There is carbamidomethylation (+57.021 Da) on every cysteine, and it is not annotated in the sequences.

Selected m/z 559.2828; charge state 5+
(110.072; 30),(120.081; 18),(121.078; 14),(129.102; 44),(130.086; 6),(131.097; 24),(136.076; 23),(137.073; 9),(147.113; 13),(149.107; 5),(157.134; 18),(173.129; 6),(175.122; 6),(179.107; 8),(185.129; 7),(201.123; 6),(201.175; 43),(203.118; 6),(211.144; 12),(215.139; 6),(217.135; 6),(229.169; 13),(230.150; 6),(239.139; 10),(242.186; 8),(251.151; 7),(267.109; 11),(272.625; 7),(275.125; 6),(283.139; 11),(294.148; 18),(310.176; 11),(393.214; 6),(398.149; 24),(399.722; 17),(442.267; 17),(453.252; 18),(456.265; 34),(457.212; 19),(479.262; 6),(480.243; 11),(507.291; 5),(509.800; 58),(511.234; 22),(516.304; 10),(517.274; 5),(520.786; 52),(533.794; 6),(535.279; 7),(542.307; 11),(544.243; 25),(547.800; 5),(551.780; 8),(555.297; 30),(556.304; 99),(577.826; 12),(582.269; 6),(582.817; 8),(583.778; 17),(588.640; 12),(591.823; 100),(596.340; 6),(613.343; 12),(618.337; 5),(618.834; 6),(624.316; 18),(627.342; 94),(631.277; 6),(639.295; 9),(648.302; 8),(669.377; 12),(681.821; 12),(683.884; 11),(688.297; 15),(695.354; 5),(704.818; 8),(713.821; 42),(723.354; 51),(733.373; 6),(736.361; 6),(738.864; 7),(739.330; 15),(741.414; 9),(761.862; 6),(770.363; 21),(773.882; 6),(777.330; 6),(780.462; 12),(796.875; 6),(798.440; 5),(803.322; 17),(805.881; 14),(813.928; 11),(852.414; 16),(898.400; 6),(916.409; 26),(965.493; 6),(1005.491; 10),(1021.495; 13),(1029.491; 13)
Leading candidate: LKHHPGQIEAAAIMEHILDGSSYM(+15.99)K (confidence 99%)
Calculated mass: 2791.3786 Da
Error: -0.3 ppm
Bonds covered: 20 of 24
Precursor neutral mass: 2791.378 Da
Order taken from the database: L1-K2, P5-Q7
Fragment ions:
m/z 147.113: y1
m/z 294.148: y2
m/z 457.212: y3
m/z 544.243: y4
m/z 272.625: y4(2+)
m/z 631.277: y5
m/z 688.297: y6
m/z 803.322: y7
m/z 916.409: y8
m/z 1029.491: y9
m/z 583.778: y10(2+)
m/z 648.302: y11(2+)
m/z 713.821: y12(2+)
m/z 770.363: y13(2+)
m/z 805.881: y14(2+)
m/z 242.186: b2
m/z 516.304: b4
m/z 798.440: b7
m/z 399.722: b7(2+)
m/z 456.265: b8(2+)
m/z 520.786: b9(2+)
m/z 556.304: b10(2+)
m/z 591.823: b11(2+)
m/z 627.342: b12(2+)
m/z 683.884: b13(2+)
m/z 813.928: b15(2+)
m/z 588.640: b16(3+)
m/z 129.102: y1-18
m/z 130.086: y1-17
m/z 230.150: y2-64
m/z 393.214: y3-64
m/z 480.243: y4-64
m/z 739.330: y7-64
m/z 852.414: y8-64
m/z 898.400: y8-18
m/z 965.493: y9-64
m/z 551.780: y10-64(2+)
m/z 639.295: y11-18(2+)
m/z 681.821: y12-64(2+)
m/z 704.818: y12-18(2+)
m/z 773.882: y14-64(2+)
m/z 796.875: y14-18(2+)
m/z 582.817: b11-18(2+)
m/z 618.337: b12-18(2+)
m/z 618.834: b12-17(2+)
m/z 157.134: int. AI-28
m/z 185.129: int. AI
m/z 251.151: int. HI
m/z 267.109: int. EH
m/z 275.125: int. HH
m/z 283.139: int. PGQ
m/z 398.149: int. MEH
m/z 479.262: int. HILD
m/z 511.234: int. IMEH
m/z 110.072: imm. H
m/z 136.076: imm. Y

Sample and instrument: The sample was obtained from Arabidopsis thaliana. Experimental condition: material: aerial parts; treatment: wind 4 m/s for 5 min; genotype: MKK2-TurboID transgenic. Analysis was carried out on Orbitrap Fusion Lumos.